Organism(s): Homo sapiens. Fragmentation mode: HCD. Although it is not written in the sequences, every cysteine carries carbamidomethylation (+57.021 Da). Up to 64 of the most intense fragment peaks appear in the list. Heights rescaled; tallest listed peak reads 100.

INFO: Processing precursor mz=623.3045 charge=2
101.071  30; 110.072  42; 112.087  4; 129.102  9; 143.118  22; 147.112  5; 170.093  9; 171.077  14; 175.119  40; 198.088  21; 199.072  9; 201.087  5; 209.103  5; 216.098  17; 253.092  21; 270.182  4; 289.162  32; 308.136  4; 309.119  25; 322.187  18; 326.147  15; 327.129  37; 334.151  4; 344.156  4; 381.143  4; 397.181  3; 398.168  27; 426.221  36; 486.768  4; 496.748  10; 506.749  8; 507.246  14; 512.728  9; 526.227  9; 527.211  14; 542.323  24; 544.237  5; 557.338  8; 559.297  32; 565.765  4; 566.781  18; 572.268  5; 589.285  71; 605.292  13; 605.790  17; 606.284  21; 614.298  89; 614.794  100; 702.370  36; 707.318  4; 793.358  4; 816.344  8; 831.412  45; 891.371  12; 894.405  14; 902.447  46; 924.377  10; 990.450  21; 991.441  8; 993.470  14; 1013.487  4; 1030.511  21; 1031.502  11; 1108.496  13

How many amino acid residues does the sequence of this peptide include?
Length: 10 residues.

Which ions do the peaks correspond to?
175.119	y1
289.162	y2
426.221	y3
589.285	y4
702.370	y5
831.412	y6
902.447	y7
1030.511	y8
216.098	b2
344.156	b3
544.237	b5
1013.487	y8-17
506.749	y8-18^2+
507.246	y8-17^2+
198.088	b2-18
199.072	b2-17
326.147	b3-18
327.129	b3-17
397.181	b4-18
398.168	b4-17
526.227	b5-18
527.211	b5-17
101.071	a1
614.298	precursor-18^2+
614.794	precursor-17^2+
201.087	AE internal
110.072	immonium H
112.087	immonium R-17

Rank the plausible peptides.
#1 QSQAEIYHNR (very strong)

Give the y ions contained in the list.
y1, y2, y3, y4, y5, y6, y7 and y8.

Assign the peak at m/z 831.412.
m/z: 831.412 | Ion: y6 | Description: the last 6 residues (EIYHNR), charge 1+

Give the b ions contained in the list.
b2, b3 and b5.